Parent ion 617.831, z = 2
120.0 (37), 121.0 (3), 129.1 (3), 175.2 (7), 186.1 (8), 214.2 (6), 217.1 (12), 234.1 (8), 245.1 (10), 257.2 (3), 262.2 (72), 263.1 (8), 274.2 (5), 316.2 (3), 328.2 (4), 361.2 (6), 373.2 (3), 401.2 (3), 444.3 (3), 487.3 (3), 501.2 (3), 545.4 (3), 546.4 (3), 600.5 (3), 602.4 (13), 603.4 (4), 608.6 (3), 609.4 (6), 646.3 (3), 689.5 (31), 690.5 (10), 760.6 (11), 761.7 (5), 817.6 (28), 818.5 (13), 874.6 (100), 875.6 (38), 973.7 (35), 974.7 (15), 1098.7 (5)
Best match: FNVGGASGTAVVR
Estimated probability: 99%
Elemental formula: C53H87N17O17
Theoretical neutral mass: 1233.6466 Da
Explained intensity: 78%
Cleavages seen: 11 of 12
Taxon: Toxoplasma gondii
Neutral mass: 1233.647 Da
Stretches of unproven order: F1-N2
Peaks accounted for: 175.2 = y1 +R, 274.2 = y2 +V, 373.2 = y3 +V, 444.3 = y4 +A, 545.4 = y5 +T, 602.4 = y6 +G, 689.5 = y7 +S, 760.6 = y8 +A, 817.6 = y9 +G, 874.6 = y10 +G, 973.7 = y11 +V, 487.3 = y11²⁺, 262.2 = b2 +FN, 361.2 = b3 +V, 257.2 = y2-NH3, 245.1 = b2-NH3, 401.2 = b4-NH3, 234.1 = a2, 603.4 = y6 M+1, 761.7 = y8 M+1, 818.5 = y9 M+1, 875.6 = y10 M+1, 974.7 = y11 M+1

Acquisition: Organism: Toxoplasma gondii. Proteins were proteolysed with trypsin. Mass spectrometer used: Orbitrap Eclipse. Fragments were measured at unit resolution, so match them within 0.5 m/z.